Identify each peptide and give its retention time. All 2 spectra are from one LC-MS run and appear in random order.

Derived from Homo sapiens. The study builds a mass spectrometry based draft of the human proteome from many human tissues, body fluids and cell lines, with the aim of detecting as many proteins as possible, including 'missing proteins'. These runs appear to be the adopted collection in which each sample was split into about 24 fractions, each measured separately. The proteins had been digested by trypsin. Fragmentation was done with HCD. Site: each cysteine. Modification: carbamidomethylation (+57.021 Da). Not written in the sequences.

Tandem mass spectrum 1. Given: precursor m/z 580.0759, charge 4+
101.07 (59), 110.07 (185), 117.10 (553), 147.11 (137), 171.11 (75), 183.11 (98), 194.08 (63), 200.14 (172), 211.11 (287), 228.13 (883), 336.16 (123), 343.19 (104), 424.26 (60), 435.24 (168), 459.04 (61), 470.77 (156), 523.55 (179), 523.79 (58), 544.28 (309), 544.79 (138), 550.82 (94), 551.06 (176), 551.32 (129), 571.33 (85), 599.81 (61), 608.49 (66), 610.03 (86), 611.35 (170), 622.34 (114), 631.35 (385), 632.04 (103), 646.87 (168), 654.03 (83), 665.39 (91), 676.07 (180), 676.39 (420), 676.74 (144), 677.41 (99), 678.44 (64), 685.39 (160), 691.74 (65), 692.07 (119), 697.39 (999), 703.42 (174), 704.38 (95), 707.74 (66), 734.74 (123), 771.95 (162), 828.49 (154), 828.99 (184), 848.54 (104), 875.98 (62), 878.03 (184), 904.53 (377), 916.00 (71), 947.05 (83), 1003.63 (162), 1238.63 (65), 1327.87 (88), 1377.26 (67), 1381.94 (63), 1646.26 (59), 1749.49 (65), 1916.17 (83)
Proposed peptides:
1. VQPTHVIHLAAM(ox)VGGLFRNIK (0.99)
Fragment annotation: H immonium = 110.07 | y1 = 147.11 | a2 = 200.14 | b2-NH3 = 211.11 | b2 = 228.13 | y7^2+ = 424.26 | y11^2+ = 611.35 | y17^3+ = 631.35 | y12^2+ = 646.87 | y5 = 677.41 | y19^3+ = 697.39 | y13^2+ = 703.42 | y14^2+ = 771.95 | y15^2+ = 828.49 | y15^2+ isotope = 828.99 | y16^2+ = 878.03 | y8 = 904.53
RT: 46.1 min

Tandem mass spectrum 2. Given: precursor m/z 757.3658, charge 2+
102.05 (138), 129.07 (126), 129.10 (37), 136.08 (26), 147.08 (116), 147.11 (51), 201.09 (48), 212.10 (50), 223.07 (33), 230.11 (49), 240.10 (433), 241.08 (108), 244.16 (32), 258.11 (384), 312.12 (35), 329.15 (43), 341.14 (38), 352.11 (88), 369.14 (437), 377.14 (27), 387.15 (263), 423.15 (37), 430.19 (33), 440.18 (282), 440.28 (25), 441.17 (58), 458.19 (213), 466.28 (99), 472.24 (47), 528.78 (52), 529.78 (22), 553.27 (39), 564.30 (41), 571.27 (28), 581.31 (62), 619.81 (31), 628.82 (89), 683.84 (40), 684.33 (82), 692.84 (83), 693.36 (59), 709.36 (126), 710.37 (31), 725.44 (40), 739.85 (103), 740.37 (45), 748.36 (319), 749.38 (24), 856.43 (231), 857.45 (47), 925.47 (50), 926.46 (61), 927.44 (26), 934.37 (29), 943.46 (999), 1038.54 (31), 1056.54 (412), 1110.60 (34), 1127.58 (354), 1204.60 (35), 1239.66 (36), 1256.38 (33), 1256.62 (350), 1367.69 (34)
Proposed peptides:
1. EQEAISFQDRYK (0.99)
Fragment annotation: a1 = 102.05 | y1-H2O = 129.10 | Y immonium = 136.08 | y1 = 147.11 | internal EA = 201.09 | a2 = 230.11 | b2-H2O = 240.10 | b2-NH3 = 241.08 | b2 = 258.11 | internal QEA = 329.15 | b3-H2O = 369.14 | b3 = 387.15 | a4 = 430.19 | b4-H2O = 440.18 | b4 = 458.19 | y3 = 466.28 | y7^2+ = 472.24 | b5-H2O = 553.27 | y9^2+ = 564.30 | b5 = 571.27 | y4 = 581.31 | y10-H2O^2+ = 619.81 | y10^2+ = 628.82 | y11-H2O^2+ = 683.84 | y11-NH3^2+ = 684.33 | y11^2+ = 692.84 | y5 = 709.36 | precursor-H2O^2+ = 748.36 | y6 = 856.43 | y7 = 943.46 | y8-H2O = 1038.54 | y8 = 1056.54 | y9 = 1127.58 | y10 = 1256.62
RT: 26.4 min